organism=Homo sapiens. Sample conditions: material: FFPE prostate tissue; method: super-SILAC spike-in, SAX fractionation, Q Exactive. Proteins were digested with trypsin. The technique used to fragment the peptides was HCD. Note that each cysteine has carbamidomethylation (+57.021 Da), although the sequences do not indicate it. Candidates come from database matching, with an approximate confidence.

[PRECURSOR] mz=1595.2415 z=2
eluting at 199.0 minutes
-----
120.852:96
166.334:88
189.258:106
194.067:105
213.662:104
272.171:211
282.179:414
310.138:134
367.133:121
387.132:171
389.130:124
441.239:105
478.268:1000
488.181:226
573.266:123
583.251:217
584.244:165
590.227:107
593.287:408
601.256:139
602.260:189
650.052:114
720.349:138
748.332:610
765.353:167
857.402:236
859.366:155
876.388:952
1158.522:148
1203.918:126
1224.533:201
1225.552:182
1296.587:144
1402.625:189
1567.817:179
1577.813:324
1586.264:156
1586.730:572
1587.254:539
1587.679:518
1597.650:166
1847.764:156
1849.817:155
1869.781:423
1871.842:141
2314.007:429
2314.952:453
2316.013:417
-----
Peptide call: CPETLFQPSFIGMESAGIHETTYN[Deamidated]SIMK - 90%
Precursor mass error: +5.6 ppm
Share of listed intensity explained: 45%
Cleavages seen: 9 of 27
Order not fixed by the main ion series: C1-E3, P8-I18, H19-T21, T22-Y23, S25-K28
Annotated peaks: y4 (478.27); y5 +N[Deamidated] (593.29); y7 +TY (857.40); y10 +HET (1224.53); b3 +CPE (387.13); b4 +T (488.18); b5 +L (601.26); b6 +F (748.33); b7 +Q (876.39); b5-H2O (583.25); b7-NH3 (859.37); b21-NH3 (2316.01); b21-NH3(2+) (1158.52); a5 (573.27); precursor-NH3(2+) (1586.73)